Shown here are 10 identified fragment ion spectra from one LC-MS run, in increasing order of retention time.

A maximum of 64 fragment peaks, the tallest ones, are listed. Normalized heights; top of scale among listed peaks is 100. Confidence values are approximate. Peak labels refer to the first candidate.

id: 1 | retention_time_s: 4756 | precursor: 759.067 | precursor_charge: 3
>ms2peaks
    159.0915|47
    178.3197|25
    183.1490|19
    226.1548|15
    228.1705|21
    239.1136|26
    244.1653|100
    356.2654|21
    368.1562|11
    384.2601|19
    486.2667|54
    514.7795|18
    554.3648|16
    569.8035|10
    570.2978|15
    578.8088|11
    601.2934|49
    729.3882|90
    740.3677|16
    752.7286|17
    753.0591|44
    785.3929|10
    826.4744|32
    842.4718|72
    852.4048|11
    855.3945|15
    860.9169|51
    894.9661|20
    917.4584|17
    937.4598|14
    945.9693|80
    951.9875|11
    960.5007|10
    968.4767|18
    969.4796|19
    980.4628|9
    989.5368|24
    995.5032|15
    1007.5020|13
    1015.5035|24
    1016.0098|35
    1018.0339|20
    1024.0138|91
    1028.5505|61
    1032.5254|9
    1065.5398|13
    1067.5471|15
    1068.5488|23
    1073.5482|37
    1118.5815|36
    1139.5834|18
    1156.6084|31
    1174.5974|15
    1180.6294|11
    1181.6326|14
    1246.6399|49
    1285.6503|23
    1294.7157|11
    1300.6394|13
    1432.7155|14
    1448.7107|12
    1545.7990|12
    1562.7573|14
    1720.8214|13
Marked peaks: y(2) at 244.1653; y(18)²⁺ at 1024.0138; y(6) at 729.3882; y(16)²⁺ at 945.9693; y(7) at 842.4718; y(8) at 1028.5505; y(4) at 486.2667; y(14)²⁺ at 860.9169; y(5) at 601.2934; b(12) at 1246.6399; imm W at 159.0915; precursor-NH3³⁺ at 753.0591; y(19)²⁺ at 1073.5482; b(11) at 1118.5815; b(18)²⁺ at 1016.0098; b(9) at 826.4744; y(9) at 1156.6084; y(18)-NH3²⁺ at 1015.5035; b(10) at 989.5368; y(10) at 1285.6503; b(2) at 228.1705; a(4) at 356.2654; b(16)²⁺ at 894.9661; b(4) at 384.2601; y(9)-NH3 at 1139.5834; y(8)²⁺ at 514.7795; y(15)²⁺ at 917.4584; precursor-H2O³⁺ at 752.7286; b(6) at 554.3648; y(2)-H2O at 226.1548; y(17)²⁺ at 995.5032; y(9)-NH3²⁺ at 570.2978; b(13) at 1432.7155; y(12) at 1562.7573; y(16)-NH3²⁺ at 937.4598; b(18)-NH3²⁺ at 1007.5020; y(14) at 1720.8214; b(14) at 1545.7990; y(11) at 1448.7107; y(9)²⁺ at 578.8088; y(14)-NH3²⁺ at 852.4048; b(17)²⁺ at 951.9875; y(9)-H2O²⁺ at 569.8035
Leading candidate: KVGVGLGTNYEQWLKDNQPK selected as M+1
Match confidence: 0.99
Modified residues: none
Calculated mass: 2273.1804 Da
Explained intensity: 81%
Cleavages seen: 17 of 19
Observed mass: 2274.179 Da (M+1 peak)
Order not shown by the fragments: G7-T8, P19-K20

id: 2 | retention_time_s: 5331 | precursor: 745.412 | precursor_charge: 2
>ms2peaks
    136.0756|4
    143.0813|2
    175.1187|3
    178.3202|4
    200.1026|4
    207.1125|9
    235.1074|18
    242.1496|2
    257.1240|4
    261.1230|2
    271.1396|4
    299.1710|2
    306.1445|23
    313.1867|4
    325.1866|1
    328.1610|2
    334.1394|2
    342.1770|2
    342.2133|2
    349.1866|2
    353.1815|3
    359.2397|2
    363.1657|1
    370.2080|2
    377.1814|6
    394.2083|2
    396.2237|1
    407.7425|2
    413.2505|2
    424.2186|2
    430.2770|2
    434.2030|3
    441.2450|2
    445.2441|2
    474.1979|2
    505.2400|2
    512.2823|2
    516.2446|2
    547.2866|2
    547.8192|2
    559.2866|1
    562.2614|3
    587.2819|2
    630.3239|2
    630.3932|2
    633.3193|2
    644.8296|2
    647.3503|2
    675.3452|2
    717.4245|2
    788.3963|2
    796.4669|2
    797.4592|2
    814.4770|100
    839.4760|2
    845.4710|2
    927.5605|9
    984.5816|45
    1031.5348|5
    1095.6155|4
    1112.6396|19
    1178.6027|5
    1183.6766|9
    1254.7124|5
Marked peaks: y(8) at 814.4770; y(10) at 984.5816; b(3) at 306.1445; y(11) at 1112.6396; b(2) at 235.1074; a(2) at 207.1125; y(9) at 927.5605; y(12) at 1183.6766; b(4) at 377.1814; y(13) at 1254.7124; y(11)-NH3 at 1095.6155; imm Y at 136.0756; internal AQG at 257.1240; internal AAQ at 271.1396; internal AQ at 200.1026; internal YAAQ at 434.2030; y(1) at 175.1187; b(6) at 562.2614; internal QGL at 299.1710; y(6) at 630.3932; y(4) at 430.2770; y(7) at 717.4245; y(4)-NH3 at 413.2505; a(7) at 647.3503; y(8)²⁺ at 407.7425; b(7) at 675.3452; y(3)-NH3 at 342.2133; internal AA at 143.0813; y(11)-H2O²⁺ at 547.8192; b(5) at 505.2400; a(4) at 349.1866; internal AAQG at 328.1610; y(3) at 359.2397; y(8)-H2O at 796.4669; internal AQGL at 370.2080; internal QGLP at 396.2237
Leading candidate: AYAAQGLPSSIAALR selected as M+1
Match confidence: 0.99
Modified residues: none
Calculated mass: 1487.8096 Da
Explained intensity: 83%
Cleavages seen: 11 of 14
Observed mass: 1488.809 Da (M+1 peak)
Order not shown by the fragments: A1-Y2, S10-I11, A13-L14

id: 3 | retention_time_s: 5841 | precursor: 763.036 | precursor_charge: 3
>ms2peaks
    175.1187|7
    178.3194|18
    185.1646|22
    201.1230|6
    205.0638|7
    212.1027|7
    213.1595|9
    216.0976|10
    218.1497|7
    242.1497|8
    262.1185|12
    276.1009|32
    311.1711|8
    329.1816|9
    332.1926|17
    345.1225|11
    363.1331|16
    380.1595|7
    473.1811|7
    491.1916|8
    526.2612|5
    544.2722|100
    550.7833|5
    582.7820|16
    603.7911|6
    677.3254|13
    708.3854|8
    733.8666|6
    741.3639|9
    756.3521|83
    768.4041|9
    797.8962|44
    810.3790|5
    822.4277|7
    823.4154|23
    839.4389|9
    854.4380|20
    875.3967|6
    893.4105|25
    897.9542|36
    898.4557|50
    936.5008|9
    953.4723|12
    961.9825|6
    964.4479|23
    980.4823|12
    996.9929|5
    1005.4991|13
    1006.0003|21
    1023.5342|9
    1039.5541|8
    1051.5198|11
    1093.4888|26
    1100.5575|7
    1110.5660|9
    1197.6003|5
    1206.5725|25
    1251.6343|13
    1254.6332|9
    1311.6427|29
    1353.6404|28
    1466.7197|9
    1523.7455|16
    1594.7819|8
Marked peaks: y(5) at 544.2722; y(7) at 756.3521; y(17)²⁺ 13C at 898.4557; y(15)²⁺ at 797.8962; y(17)²⁺ at 897.9542; b(3) at 276.1009; y(12) at 1353.6404; y(10) at 1093.4888; y(8) at 893.4105; y(11) at 1206.5725; y(9) at 964.4479; y(19)²⁺ 13C at 1006.0003; y(16)²⁺ at 854.4380; y(3) at 332.1926; b(4) at 363.1331; y(14) at 1523.7455; y(19)²⁺ at 1005.4991; y(12)²⁺ at 677.3254; y(18)-NH3²⁺ at 953.4723; b(4)-H2O at 345.1225; internal SQ at 216.0976; y(13) at 1466.7197; internal QSL at 329.1816; y(15) at 1594.7819; b(5) at 491.1916; internal LAG at 242.1497; internal QSL-H2O at 311.1711; y(2) at 218.1497; b(5)-H2O at 473.1811; b(3)-CH4SO at 212.1027; internal GM(ox) at 205.0638; y(18)²⁺ at 961.9825; y(13)²⁺ at 733.8666; y(2)-NH3 at 201.1230; y(11)²⁺ at 603.7911; y(8)-H2O at 875.3967; y(19)-NH3²⁺ at 996.9929; y(5)-H2O at 526.2612
Leading candidate: AGM(ox)SQSLAGLFLEAHPDPDNAK selected as M+2
Match confidence: 0.99
Modified residues: oxidation on M3
Calculated mass: 2284.0794 Da
Explained intensity: 72%
Cleavages seen: 16 of 21
Observed mass: 2286.086 Da (M+2 peak)
Order not shown by the fragments: A1-M3, P16-D17, P18-D19, A21-K22

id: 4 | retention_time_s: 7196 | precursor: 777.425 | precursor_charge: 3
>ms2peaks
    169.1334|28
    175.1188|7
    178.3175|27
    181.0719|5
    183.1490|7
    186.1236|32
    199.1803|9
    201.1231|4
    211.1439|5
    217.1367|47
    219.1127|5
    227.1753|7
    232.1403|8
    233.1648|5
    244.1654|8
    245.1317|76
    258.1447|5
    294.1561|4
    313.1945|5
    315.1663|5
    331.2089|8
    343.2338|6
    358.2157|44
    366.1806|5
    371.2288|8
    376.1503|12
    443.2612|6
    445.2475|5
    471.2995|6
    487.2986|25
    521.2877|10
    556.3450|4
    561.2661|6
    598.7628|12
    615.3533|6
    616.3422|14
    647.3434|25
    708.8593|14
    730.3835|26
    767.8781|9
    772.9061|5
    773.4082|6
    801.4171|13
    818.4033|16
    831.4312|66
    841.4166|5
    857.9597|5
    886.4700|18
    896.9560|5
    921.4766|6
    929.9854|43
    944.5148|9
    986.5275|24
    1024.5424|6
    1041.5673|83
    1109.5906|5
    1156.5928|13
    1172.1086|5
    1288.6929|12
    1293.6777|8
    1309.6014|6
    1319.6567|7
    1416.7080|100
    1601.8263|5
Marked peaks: y(13) at 1416.7080; y(10) at 1041.5673; b(2) at 245.1317; y(8) at 831.4312; a(2) at 217.1367; b(3) at 358.2157; y(18)²⁺ at 929.9854; internal GK at 186.1236; y(7) at 730.3835; y(5) at 487.2986; y(19)²⁺ at 986.5275; y(17)²⁺ at 886.4700; y(6) at 616.3422; y(13)²⁺ at 708.8593; y(15)²⁺ at 801.4171; y(11) at 1156.5928; internal PYD at 376.1503; b(12) at 1288.6929; y(10)²⁺ at 521.2877; y(9) at 944.5148; internal LL-CO at 199.1803; internal LLSG at 371.2288; y(3) at 331.2089; y(2) at 232.1403; y(1) at 175.1188; internal LL at 227.1753; y(12) at 1319.6567; internal PI-CO at 183.1490; y(18)-NH3²⁺ at 921.4766; y(14)²⁺ 13C at 773.4082; b(6) at 615.3533; y(10)-NH3 at 1024.5424; b(4) at 471.2995; y(16)²⁺ at 857.9597; internal SGIG at 315.1663; y(15) at 1601.8263; internal LSG at 258.1447; y(14)²⁺ at 772.9061; internal PI at 211.1439; internal MLLS at 445.2475; internal LS at 201.1231
Leading candidate: LMLLSGIGKPYDPITNEGVVGR selected as M+1
Match confidence: 0.99
Modified residues: none
Calculated mass: 2328.2512 Da
Explained intensity: 79%
Cleavages seen: 19 of 21
Observed mass: 2329.253 Da (M+1 peak)
Order not shown by the fragments: L1-M2, G18-V19

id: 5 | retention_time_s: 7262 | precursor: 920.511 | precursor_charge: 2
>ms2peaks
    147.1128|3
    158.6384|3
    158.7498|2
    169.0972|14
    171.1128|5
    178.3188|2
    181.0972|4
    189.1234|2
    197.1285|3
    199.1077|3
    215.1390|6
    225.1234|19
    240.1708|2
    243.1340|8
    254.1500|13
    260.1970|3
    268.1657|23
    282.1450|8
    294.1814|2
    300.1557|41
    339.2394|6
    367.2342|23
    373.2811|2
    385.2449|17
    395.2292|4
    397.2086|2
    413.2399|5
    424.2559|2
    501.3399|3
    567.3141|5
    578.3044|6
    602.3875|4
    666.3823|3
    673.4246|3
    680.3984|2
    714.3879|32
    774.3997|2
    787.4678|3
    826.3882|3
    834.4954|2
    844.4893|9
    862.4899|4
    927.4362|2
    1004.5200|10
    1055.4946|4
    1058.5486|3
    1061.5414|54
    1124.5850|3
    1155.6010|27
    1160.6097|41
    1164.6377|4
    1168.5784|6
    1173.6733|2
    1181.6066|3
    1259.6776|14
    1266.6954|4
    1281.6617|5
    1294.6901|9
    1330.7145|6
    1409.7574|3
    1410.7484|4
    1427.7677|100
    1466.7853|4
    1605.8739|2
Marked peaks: y(14) at 1427.7677; y(10) at 1061.5414; b(3) at 300.1557; y(11) at 1160.6097; y(14)²⁺ at 714.3879; internal GIP at 268.1657; internal PAVV at 367.2342; b(2)-H2O at 225.1234; a(4) at 385.2449; y(12) at 1259.6776; internal PA at 169.0972; y(9) at 1004.5200; y(8) at 844.4893; b(3)-H2O at 282.1450; b(2) at 243.1340; a(2) at 215.1390; y(13) at 1330.7145; b(4) at 413.2399; internal LG at 171.1128; y(5) at 602.3875; y(14)-NH3 at 1410.7484; b(4)-H2O at 395.2292; y(6) at 673.4246; y(4) at 501.3399; y(2) at 260.1970; y(1) at 147.1128; y(14)-H2O at 1409.7574; y(7) at 787.4678; y(3) at 373.2811; b(7) at 680.3984; internal PAVVG at 424.2559
Leading candidate: ELGIPAVVGC(cam)GNATQLLK
Match confidence: 0.90
Modified residues: carbamidomethylation on C10
Calculated mass: 1838.9924 Da
Explained intensity: 76%
Cleavages seen: 16 of 17
Observed mass: 1839.007 Da
Order not shown by the fragments: E1-L2

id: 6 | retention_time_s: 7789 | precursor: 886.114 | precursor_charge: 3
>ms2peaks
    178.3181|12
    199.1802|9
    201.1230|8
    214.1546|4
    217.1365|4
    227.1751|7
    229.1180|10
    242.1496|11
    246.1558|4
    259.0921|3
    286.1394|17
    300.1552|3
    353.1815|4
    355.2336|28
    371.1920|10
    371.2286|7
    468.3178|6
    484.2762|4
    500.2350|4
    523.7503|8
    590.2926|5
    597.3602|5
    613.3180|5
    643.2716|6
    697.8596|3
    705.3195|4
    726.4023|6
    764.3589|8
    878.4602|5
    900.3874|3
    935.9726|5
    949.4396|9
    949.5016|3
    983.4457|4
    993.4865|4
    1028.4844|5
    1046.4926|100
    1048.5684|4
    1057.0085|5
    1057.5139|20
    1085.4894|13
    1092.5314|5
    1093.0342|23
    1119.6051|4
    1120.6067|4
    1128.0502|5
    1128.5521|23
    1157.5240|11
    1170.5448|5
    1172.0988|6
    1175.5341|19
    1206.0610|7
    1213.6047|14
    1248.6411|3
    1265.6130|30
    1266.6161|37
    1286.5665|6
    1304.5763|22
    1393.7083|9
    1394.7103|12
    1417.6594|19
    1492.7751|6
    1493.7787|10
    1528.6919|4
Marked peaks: y(10) 13C at 1266.6161; y(10) at 1265.6130; y(20)²⁺ 13C at 1128.5521; y(19)²⁺ 13C at 1093.0342; y(18)²⁺ 13C at 1057.5139; b(3) at 286.1394; y(11) 13C at 1394.7103; b(2) at 229.1180; y(12) 13C at 1493.7787; y(11) at 1393.7083; a(2) at 201.1230; y(12) at 1492.7751; y(18)²⁺ at 1057.0085; y(19)²⁺ at 1092.5314; y(20)²⁺ at 1128.0502; y(2) at 246.1558
Leading candidate: VEGLAAGADDYVVKPFQFEELEAR selected as M+3
Match confidence: 0.85
Modified residues: none
Calculated mass: 2652.3071 Da
Explained intensity: 34%
Cleavages seen: 9 of 23
Observed mass: 2655.320 Da (M+3 peak)
Order not shown by the fragments: V1-E2, G7-V12, P15-E22, A23-R24

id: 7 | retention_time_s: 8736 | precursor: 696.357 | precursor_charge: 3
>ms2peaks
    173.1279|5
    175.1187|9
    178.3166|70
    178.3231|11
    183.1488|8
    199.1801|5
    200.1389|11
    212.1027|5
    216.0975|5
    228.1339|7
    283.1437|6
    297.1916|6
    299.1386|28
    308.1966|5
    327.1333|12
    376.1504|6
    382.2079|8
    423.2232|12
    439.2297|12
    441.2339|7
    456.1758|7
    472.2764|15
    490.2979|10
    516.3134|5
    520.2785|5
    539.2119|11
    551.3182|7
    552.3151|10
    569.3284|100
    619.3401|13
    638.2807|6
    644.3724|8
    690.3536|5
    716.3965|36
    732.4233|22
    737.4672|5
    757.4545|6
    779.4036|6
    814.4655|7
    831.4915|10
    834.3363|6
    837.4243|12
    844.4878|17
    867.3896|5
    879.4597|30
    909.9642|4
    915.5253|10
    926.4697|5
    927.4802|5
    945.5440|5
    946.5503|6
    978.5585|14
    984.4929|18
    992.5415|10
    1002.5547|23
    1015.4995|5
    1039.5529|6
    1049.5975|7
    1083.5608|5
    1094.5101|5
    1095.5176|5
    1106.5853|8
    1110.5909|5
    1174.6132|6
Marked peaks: y(5) at 569.3284; y(6) at 716.3965; y(7) at 879.4597; a(2) at 299.1386; y(4) at 472.2764; b(2) at 327.1333; internal PPID at 423.2232; b(4)-H2O at 539.2119; y(8) at 992.5415; y(9) at 1106.5853; internal PGLN at 382.2079; y(5)-H2O at 551.3182; b(3) at 456.1758; b(5)-H2O at 638.2807; b(10) 13C at 1095.5176; internal GPG at 212.1027; b(10) at 1094.5101; internal PPI at 308.1966; b(8) at 867.3896
Leading candidate: YYETVGPGLNIYFPPIDK selected as M+1
Match confidence: 0.99
Modified residues: none
Calculated mass: 2085.0459 Da
Explained intensity: 42%
Cleavages seen: 9 of 17
Observed mass: 2086.049 Da (M+1 peak)
Order not shown by the fragments: T4-G8, P15-K18

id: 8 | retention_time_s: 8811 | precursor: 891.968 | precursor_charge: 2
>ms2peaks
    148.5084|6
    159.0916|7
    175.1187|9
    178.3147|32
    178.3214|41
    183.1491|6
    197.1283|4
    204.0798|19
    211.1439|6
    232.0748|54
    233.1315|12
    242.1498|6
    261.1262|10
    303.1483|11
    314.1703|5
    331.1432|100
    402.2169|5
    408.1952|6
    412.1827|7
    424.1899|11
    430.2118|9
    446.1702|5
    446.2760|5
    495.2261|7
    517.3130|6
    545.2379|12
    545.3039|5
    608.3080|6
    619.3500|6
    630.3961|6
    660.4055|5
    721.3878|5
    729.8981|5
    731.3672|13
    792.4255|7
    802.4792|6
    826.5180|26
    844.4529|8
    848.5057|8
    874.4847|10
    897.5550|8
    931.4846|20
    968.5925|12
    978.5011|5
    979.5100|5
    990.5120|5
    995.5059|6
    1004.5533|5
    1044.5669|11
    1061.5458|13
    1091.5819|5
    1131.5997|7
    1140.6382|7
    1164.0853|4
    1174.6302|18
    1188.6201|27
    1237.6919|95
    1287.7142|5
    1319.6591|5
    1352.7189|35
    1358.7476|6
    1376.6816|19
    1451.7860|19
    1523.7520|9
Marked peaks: b(3) at 331.1432; y(12) at 1237.6919; b(2) at 232.0748; y(13) at 1352.7189; y(7) at 826.5180; a(2) at 204.0798; y(14) at 1451.7860; b(5) at 545.2379; y(9) at 968.5925; a(3) at 303.1483; b(4) at 430.2118; y(8) at 897.5550; y(11) at 1140.6382; internal PGDAA at 412.1827; imm W at 159.0916; y(12)²⁺ at 619.3500; y(4) at 517.3130; y(5) at 630.3961; a(4) at 402.2169; y(3) at 446.2760; internal VVD at 314.1703; internal PV at 197.1283
Leading candidate: C(cam)AVVDPGDAAPVLAWLK selected as M+1
Match confidence: 0.99
Modified residues: carbamidomethylation on C1
Calculated mass: 1780.9182 Da
Explained intensity: 53%
Cleavages seen: 11 of 16
Observed mass: 1781.921 Da (M+1 peak)
Order not shown by the fragments: C1-A2, G7-D8, P11-V12, W15-K17

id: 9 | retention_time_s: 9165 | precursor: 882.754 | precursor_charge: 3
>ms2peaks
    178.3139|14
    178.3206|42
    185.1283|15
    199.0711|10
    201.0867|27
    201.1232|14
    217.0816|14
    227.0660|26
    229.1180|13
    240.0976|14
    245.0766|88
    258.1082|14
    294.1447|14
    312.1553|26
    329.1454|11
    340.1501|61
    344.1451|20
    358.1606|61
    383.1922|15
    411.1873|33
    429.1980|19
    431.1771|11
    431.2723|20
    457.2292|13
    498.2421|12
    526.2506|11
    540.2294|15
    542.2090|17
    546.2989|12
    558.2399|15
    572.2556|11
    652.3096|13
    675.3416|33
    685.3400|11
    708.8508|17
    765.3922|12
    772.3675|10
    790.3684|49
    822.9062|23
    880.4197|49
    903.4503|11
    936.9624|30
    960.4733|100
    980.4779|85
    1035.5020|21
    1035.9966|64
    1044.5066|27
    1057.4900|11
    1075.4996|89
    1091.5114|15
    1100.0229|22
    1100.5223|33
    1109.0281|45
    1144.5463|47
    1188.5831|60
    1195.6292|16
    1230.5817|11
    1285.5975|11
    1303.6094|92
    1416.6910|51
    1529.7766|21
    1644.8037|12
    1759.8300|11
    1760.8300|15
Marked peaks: y(9) at 960.4733; y(12) at 1303.6094; y(10) at 1075.4996; b(2) at 245.0766; y(18)²⁺ at 980.4779; y(19)-NH3²⁺ at 1035.9966; b(3)-H2O at 340.1501; b(3) at 358.1606; y(11) at 1188.5831; y(13) at 1416.6910; y(16)²⁺ at 880.4197; y(7) at 790.3684; y(21)²⁺ at 1144.5463; y(20)²⁺ at 1109.0281; y(6) at 675.3416; y(20)-NH3²⁺ at 1100.5223; b(4)-H2O at 411.1873; y(17)²⁺ at 936.9624; internal AE at 201.0867; y(19)²⁺ at 1044.5066; b(2)-H2O at 227.0660; y(15)²⁺ at 822.9062; y(20)-H2O²⁺ at 1100.0229; y(19)-H2O²⁺ at 1035.5020; y(14) at 1529.7766; y(4) at 431.2723; internal IDD at 344.1451; b(4) at 429.1980; y(13)²⁺ at 708.8508; b(5) at 558.2399; y(16) 13C at 1760.8300; internal LA at 185.1283; b(5)-H2O at 540.2294; internal EQ at 258.1082; a(2) at 217.0816; internal EQ-H2O at 240.0976; internal SI at 201.1232; internal DL at 229.1180; y(12)²⁺ at 652.3096; internal IDDL at 457.2292; y(5) at 546.2989; y(14)²⁺ at 765.3922; y(15) at 1644.8037; y(12)-H2O at 1285.5975; y(8) at 903.4503; y(16) at 1759.8300; internal SIDD at 431.1771; internal AEQ at 329.1454; y(10)-H2O at 1057.4900
Leading candidate: EDLAEQSIDDLLDIDGIDEDRAGK selected as M+1
Match confidence: 0.99
Modified residues: none
Calculated mass: 2644.2352 Da
Explained intensity: 87%
Cleavages seen: 19 of 23
Observed mass: 2645.240 Da (M+1 peak)
Order not shown by the fragments: E1-D2, R21-K24

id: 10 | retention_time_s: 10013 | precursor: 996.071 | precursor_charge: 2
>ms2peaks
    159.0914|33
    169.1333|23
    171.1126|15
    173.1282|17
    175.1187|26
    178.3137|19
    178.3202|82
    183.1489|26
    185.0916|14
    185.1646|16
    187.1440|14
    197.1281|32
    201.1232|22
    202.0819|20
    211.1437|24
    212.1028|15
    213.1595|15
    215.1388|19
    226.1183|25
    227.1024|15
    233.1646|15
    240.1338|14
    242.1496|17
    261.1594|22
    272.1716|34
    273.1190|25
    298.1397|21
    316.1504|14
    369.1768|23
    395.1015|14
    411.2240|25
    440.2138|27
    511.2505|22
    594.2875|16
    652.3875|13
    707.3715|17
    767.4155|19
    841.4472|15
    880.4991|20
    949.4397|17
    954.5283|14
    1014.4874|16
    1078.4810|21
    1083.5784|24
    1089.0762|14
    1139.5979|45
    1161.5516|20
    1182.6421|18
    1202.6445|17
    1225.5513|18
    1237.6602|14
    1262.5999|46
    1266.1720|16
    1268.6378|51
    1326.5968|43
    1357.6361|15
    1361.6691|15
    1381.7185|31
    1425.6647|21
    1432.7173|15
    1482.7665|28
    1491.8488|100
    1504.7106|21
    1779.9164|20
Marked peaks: y(14) at 1491.8488; y(2) at 272.1716; y(1) at 175.1187; b(4)-H2O at 411.2240; y(10) at 1083.5784; b(3)-H2O at 298.1397; y(17)-NH3²⁺ at 880.4991; y(11) at 1182.6421; internal AGI at 242.1496; y(8) at 841.4472; b(3) at 316.1504; y(9) at 954.5283
Leading candidate: DVTLAPVLVELAEQAGIPR
Match confidence: 0.90
Modified residues: none
Calculated mass: 1990.1099 Da
Explained intensity: 22%
Cleavages seen: 8 of 18
Observed mass: 1990.127 Da
Order not shown by the fragments: D1-T3, L4-A5, P6-L8, A12-I17

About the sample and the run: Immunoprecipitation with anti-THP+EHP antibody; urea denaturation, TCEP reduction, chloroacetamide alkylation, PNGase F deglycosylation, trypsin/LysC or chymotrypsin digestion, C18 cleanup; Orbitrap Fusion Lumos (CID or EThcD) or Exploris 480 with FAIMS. Recorded for this sample: organism: Homo sapiens; method: Orbitrap Fusion Lumos, trypsin digest, EThcD. For digestion, trypsin was used. Which fragmentation method? HCD.